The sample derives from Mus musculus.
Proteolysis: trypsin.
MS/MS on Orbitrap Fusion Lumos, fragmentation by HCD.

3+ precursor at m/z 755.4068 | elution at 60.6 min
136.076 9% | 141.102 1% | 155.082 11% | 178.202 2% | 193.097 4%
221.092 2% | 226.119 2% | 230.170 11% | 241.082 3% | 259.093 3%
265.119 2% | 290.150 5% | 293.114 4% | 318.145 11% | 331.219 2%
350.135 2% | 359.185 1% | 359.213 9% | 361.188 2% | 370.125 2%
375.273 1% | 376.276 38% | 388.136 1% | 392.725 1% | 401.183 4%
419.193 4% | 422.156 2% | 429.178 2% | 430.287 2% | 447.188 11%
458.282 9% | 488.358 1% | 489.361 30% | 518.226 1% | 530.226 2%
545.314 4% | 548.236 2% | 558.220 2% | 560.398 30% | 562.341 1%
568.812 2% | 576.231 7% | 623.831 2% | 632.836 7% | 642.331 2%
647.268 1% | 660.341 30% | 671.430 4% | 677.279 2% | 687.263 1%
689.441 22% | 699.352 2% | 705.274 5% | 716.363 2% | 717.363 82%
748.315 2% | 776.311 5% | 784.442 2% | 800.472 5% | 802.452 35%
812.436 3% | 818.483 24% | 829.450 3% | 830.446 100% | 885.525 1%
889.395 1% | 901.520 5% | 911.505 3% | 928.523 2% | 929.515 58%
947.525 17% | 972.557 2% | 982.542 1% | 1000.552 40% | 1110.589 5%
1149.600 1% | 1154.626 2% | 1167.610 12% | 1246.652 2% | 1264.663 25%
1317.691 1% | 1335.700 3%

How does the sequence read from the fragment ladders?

A precursor at m/z 755.4068 with charge 3+ means a neutral mass of 2263.199 Da.

The y ions, taken from the C-terminus, build up from water plus a proton (19.018):
y1 376.276: +357.258 = K(+229.16)
y2 489.361: +113.085 = L/I
y3 560.398: +71.037 = A
y4 689.441: +129.043 = E
y5 818.483: +129.042 = E
y6 947.525: +129.042 = E
y7 1110.589: +163.064 = Y
y8 1167.610: +57.021 = G
y9 1264.663: +97.053 = P
y10 1335.700: +71.037 = A
Difference between MH+ and the last y ion: 928.51 = residues left unassigned

Take a proton (1.007) as the start and read the b series from the N-terminus:
b1 359.213: +358.206 = E with the terminal +229.16
b2 458.282: +99.069 = V
b3 545.314: +87.032 = S
b4 660.341: +115.027 = D
b5 717.363: +57.022 = G
b6 830.446: +113.083 = L/I
b7 929.515: +99.069 = V
b8 1000.552: +71.037 = A
b10 1154.626: +154.074 = a gap that could be G + P
b11 1317.691: +163.065 = Y

The matching peptide is (tmt)-EVSDGIVAPGYEEEALK(tmt); 2263.199 Da is its calculated mass. The steps do not tell L from I, so the letters chosen there are not shown by the ladders.

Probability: 99%
Ion assignments: imm Y at 136.08; internal PG at 155.08; internal GY-CO at 193.10; internal GY at 221.09; internal APG at 226.12; intact tag at 230.17; internal EE-H2O at 241.08; internal EE at 259.09; internal YE-CO at 265.12; internal YE at 293.11; internal PGY at 318.15; a1 at 331.22; internal GYE at 350.14; b1 at 359.21; internal EEE-H2O at 370.13; y1 at 376.28; internal EEE at 388.14; internal YEE at 422.16; a2 at 430.29; internal PGYE at 447.19; b2 at 458.28; y2 at 489.36; b3 at 545.31; y3 at 560.40; internal PGYEE at 576.23; y9-H2O^2 at 623.83; y9^2 at 632.84; b4-H2O at 642.33; b4 at 660.34; y4-H2O at 671.43; y4 at 689.44; b5-H2O at 699.35; internal PGYEEE at 705.27; b5 at 717.36; y5-H2O at 800.47; a6 at 802.45; b6-H2O at 812.44; y5 at 818.48; b6 at 830.45; a7 at 901.52; b7-H2O at 911.51; b7 at 929.52; y6 at 947.53; a8 at 972.56; b8-H2O at 982.54; b8 at 1000.55; y7 at 1110.59; y8-H2O at 1149.60; b10 at 1154.63; y8 at 1167.61; y9-H2O at 1246.65; y9 at 1264.66; b11 at 1317.69; y10 at 1335.70